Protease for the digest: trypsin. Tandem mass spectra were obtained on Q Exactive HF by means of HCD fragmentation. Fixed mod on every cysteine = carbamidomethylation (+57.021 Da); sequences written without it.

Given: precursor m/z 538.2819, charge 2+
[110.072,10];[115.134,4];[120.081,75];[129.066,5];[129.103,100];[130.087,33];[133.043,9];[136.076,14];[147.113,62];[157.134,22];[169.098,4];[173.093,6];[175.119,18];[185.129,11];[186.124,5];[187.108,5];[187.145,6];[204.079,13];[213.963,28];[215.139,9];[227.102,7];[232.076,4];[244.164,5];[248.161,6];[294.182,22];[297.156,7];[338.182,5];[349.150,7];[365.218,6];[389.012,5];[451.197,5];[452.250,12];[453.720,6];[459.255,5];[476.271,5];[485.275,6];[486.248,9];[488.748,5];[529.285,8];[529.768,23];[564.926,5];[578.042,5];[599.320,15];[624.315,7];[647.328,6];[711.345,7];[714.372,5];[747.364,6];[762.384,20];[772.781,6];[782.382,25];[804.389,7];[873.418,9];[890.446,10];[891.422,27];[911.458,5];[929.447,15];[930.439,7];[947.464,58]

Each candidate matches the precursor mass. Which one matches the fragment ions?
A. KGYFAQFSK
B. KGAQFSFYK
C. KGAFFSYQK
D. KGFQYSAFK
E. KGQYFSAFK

E.

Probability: 99%
What each peak is:
147.11  y(1)
294.18  y(2)
365.22  y(3)
452.25  y(4)
599.32  y(5)
762.38  y(6)
890.45  y(7)
947.46  y(8)
186.12  b(2)
624.32  b(5)
711.35  b(6)
782.38  b(7)
929.45  b(8)
129.10  y(1)-H2O
130.09  y(1)-NH3
873.42  y(7)-NH3
930.44  y(8)-NH3
169.10  b(2)-NH3
297.16  b(3)-NH3
529.77  precursor-NH3++
349.15  internal GQY
120.08  imm. F
136.08  imm. Y